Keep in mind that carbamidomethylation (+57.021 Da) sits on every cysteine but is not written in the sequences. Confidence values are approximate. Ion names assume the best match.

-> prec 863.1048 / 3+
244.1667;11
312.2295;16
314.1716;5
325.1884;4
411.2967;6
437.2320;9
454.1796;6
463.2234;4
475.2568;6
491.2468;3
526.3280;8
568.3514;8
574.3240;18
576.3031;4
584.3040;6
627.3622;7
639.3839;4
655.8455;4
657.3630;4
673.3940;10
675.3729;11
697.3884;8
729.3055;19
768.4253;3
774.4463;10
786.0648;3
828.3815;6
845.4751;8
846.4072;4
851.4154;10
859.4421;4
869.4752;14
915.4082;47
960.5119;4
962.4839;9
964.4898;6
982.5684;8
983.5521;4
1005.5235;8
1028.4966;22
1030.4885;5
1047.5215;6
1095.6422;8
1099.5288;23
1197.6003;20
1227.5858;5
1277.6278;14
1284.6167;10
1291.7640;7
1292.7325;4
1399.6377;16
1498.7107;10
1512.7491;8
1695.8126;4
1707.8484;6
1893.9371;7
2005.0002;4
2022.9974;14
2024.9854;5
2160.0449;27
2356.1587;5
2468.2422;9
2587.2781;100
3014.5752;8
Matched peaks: none made
Peptide matches: not identified
Observed mass: 2586.293 Da

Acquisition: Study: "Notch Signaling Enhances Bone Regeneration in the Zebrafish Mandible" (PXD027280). Origin (species): Danio rerio. Experimental condition: material: regenerating mandible tissue. The proteins underwent trypsin digestion. Instrument for these spectra: Q Exactive HF. Processing: isotope clusters collapsed and converted to charge 1; other peaks left as measured.